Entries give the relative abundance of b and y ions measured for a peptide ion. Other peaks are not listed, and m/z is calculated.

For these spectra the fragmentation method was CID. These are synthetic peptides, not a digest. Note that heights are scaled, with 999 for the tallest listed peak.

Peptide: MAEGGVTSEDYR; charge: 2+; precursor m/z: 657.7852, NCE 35
1183.523 30 [y11]
1140.451 20 [b11]
1112.485 160 [y10]
983.443 380 [y9]
977.388 290 [b10]
926.421 150 [y8]
869.400 160 [y7]
862.361 30 [b9]
770.332 999 [y6]
733.319 40 [b8]
669.284 340 [y5]
646.286 110 [b7]
592.265 90 [y11++]
582.252 120 [y4]
556.746 200 [y10++]
545.239 290 [b6]
453.209 80 [y3]
446.170 40 [b5]
389.149 40 [b4]
385.669 10 [y6++]
338.182 340 [y2]
332.127 100 [b3]
203.085 40 [b2]

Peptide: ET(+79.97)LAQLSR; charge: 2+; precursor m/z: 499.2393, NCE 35
868.429 10 [y7]
823.360 10 [b7]
736.328 20 [b6]
687.415 90 [y6]
623.244 30 [b5]
574.331 300 [y5]
503.294 120 [y4]
434.718 40 [y7++]
424.148 40 [b3]
375.235 999 [y3]
344.211 40 [y6++]
311.064 70 [b2]
262.151 679 [y2]
175.119 140 [y1]

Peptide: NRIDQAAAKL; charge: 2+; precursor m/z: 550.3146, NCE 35
968.527 30 [b9]
840.432 999 [b8]
829.478 20 [y8]
769.395 450 [b7]
716.394 10 [y7]
698.358 120 [b6]
627.321 50 [b5]
601.367 110 [y6]
499.262 270 [b4]
484.767 40 [b9++]
473.308 20 [y5]
420.720 20 [b8++]
402.271 30 [y4]
385.201 40 [b7++]
384.235 10 [b3]
349.683 20 [b6++]
331.234 70 [y3]
271.151 30 [b2]
260.197 120 [y2]

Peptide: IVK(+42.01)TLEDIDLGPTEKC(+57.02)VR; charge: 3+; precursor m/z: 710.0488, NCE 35
1174.589 10 [y10]
1069.578 30 [b9]
1059.562 40 [y9]
1008.028 50 [y17++]
977.514 20 [b17++]
958.493 999 [y16++]
954.551 20 [b8]
946.477 20 [y8]
889.456 20 [y7]
873.441 919 [y15++]
847.964 10 [b15++]
841.467 20 [b7]
822.917 310 [y14++]
792.403 10 [y6]
766.375 260 [y13++]
726.440 10 [b6]
719.395 10 [b13++]
701.853 210 [y12++]
691.356 110 [y5]
668.872 20 [b12++]
644.340 100 [y11++]
597.397 60 [b5]
591.834 20 [b10++]
587.798 20 [y10++]
530.284 120 [y9++]
484.313 30 [b4]
473.742 40 [y8++]
445.232 20 [y7++]
383.265 140 [b3]
281.660 10 [y4++]
242.660 10 [b4++]
213.160 20 [b2]

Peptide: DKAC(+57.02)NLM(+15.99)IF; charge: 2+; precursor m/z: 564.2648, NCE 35
962.443 979 [b8]
884.400 280 [y7]
849.359 999 [b7]
813.363 70 [y6]
702.324 280 [b6]
653.333 150 [y5]
589.240 120 [b5]
539.290 160 [y4]
506.751 70 [y8++]
481.725 470 [b8++]
475.197 200 [b4]
426.206 280 [y3]
425.183 330 [b7++]
315.166 30 [b3]
279.170 370 [y2]
244.129 100 [b2]
166.086 140 [y1]

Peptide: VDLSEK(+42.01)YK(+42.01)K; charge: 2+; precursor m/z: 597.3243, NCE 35
1094.573 110 [y8]
1047.536 619 [b8]
979.546 420 [y7]
877.430 90 [b7]
866.462 949 [y6]
779.430 470 [y5]
714.367 160 [b6]
650.387 380 [y4]
547.790 100 [y8++]
544.261 100 [b5]
490.277 999 [y7++]
480.282 340 [y3]
433.735 20 [y6++]
415.219 80 [b4]
328.187 150 [b3]
317.218 150 [y2]
215.103 110 [b2]

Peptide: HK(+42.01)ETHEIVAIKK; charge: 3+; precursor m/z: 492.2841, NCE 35
1200.637 90 [b10]
1087.553 70 [b9]
1016.516 40 [b8]
917.448 20 [b7]
804.363 40 [b6]
800.524 170 [y7]
675.321 110 [b5]
671.481 270 [y6]
669.393 240 [y11++]
664.870 190 [b11++]
600.822 360 [b10++]
584.340 90 [y10++]
558.397 210 [y5]
544.280 999 [b9++]
538.262 20 [b4]
519.819 300 [y9++]
508.762 420 [b8++]
469.295 50 [y8++]
459.329 519 [y4]
437.214 110 [b3]
402.685 799 [b6++]
400.766 50 [y7++]
388.292 110 [y3]
338.164 290 [b5++]
308.172 70 [b2]
275.208 40 [y2]
147.113 60 [y1]

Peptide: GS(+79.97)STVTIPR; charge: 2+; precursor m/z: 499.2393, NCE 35
823.360 10 [b8]
773.452 30 [y7]
726.307 270 [b7]
686.420 40 [y6]
613.223 70 [b6]
585.372 160 [y5]
512.175 50 [b5]
486.303 679 [y4]
470.729 380 [y8++]
413.107 60 [b4]
387.229 40 [y7++]
385.256 290 [y3]
272.172 999 [y2]
225.027 20 [b2]
175.119 90 [y1]

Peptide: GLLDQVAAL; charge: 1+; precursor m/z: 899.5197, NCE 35
768.425 999 [b8]
729.414 20 [y7]
697.388 310 [b7]
626.351 260 [b6]
616.330 20 [y6]
527.282 50 [b5]
501.303 10 [y5]
399.224 40 [b4]